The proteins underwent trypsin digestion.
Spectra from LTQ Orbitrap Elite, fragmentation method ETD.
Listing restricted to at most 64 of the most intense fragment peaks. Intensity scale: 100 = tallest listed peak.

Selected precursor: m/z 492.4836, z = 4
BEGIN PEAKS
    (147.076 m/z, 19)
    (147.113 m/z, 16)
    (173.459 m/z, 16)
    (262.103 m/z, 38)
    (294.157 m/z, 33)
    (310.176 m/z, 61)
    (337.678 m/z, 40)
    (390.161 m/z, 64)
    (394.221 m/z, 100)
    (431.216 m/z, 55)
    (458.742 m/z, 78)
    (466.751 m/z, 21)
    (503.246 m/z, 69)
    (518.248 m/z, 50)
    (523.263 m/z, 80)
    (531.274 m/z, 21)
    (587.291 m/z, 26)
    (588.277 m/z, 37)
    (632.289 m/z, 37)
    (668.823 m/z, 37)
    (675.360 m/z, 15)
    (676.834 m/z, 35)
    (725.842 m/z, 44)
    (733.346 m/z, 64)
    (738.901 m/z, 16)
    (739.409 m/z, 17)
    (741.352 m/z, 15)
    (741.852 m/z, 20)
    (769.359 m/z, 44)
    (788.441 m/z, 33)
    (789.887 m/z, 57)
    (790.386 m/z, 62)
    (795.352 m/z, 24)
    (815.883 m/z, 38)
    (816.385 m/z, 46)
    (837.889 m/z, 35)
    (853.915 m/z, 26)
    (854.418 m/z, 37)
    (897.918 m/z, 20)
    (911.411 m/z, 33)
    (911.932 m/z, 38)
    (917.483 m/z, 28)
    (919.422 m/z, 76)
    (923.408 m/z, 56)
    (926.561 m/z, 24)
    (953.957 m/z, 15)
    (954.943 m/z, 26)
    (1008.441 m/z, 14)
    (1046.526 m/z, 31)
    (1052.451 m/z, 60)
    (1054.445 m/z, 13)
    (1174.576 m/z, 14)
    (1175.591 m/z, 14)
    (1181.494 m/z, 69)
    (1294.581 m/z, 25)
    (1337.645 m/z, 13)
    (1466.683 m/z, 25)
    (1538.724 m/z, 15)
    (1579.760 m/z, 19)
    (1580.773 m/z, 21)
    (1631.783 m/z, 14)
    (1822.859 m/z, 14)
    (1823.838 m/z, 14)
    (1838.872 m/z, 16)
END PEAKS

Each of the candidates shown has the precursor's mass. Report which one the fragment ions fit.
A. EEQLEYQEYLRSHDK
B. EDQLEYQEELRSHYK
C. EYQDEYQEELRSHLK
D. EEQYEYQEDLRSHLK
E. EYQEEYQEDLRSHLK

B, which is EDQLEYQEELRSHYK.

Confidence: 99%
Assignments: [(147.076, "c1"), (147.113, "y1"), (262.103, "c2"), (294.157, "z2"), (310.176, "y2"), (337.678, "z5^2"), (390.161, "c3"), (394.221, "z6^2"), (431.216, "z3"), (458.742, "z7^2"), (503.246, "c4"), (518.248, "z4"), (523.263, "z8^2"), (587.291, "z9^2"), (632.289, "c5"), (668.823, "z10^2"), (675.360, "z5+H"), (725.842, "c11^2"), (733.346, "z11^2"), (769.359, "c12^2"), (788.441, "z6+H"), (789.887, "z12^2"), (790.386, "z12^2 13C"), (795.352, "c6"), (837.889, "c13^2"), (853.915, "z13^2"), (854.418, "z13^2 13C"), (917.483, "z7+H"), (919.422, "c14^2"), (923.408, "c7"), (1046.526, "z8+H"), (1052.451, "c8"), (1174.576, "z9+H"), (1181.494, "c9"), (1294.581, "c10"), (1337.645, "z10+H"), (1466.683, "z11+H"), (1822.859, "z14+H")]